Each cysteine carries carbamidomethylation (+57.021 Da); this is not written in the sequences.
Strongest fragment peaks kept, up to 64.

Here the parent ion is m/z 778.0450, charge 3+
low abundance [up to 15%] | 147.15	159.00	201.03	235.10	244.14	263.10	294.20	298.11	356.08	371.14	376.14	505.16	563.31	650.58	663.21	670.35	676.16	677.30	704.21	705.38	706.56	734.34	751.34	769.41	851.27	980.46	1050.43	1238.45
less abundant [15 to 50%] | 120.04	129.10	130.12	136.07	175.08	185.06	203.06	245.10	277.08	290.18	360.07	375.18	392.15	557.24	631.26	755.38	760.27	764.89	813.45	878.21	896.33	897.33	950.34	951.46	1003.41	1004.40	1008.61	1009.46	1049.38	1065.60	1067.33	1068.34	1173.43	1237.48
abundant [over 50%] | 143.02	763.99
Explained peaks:
y1 +K	147.15
y2 +F	294.20
y7	896.33
y12++	763.99
y13++ +V	813.45
y14++ +E	878.21
y16++ +DF	1009.46
y17++ +L	1065.60
b2 +TT	203.06
y1-H2O	129.10
y1-NH3	130.12
y2-NH3	277.08
b2-H2O	185.06
b3-H2O	298.11
a2	175.08
immonium F	120.04
immonium Y	136.07
y7 iso1	897.33
Possible sequences:
#1 TTLDFEVPEEFQPGRYEFK - secure, 99%
Modified residues: none; Elemental formula: C108H154N24O34; Calculated monoisotopic mass: 2331.1059 Da; Precursor error: +3.1 ppm; Intensity explained: 36%; Backbone bonds with an ion: 8 of 18; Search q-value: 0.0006; Measured neutral mass: 2331.113 Da; Stretches of unproven order: D4-F5, P8-Q12, P13-E17

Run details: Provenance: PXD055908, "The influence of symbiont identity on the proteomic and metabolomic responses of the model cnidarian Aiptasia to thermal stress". Organism(s): Exaiptasia diaphana. Conditions of this sample: material: host tissue fraction (symbionts removed). Peptides were generated by digestion with trypsin. Instrument and fragmentation method: Orbitrap Fusion Lumos, HCD. Fragments were measured at unit resolution, so match them within 0.5 m/z.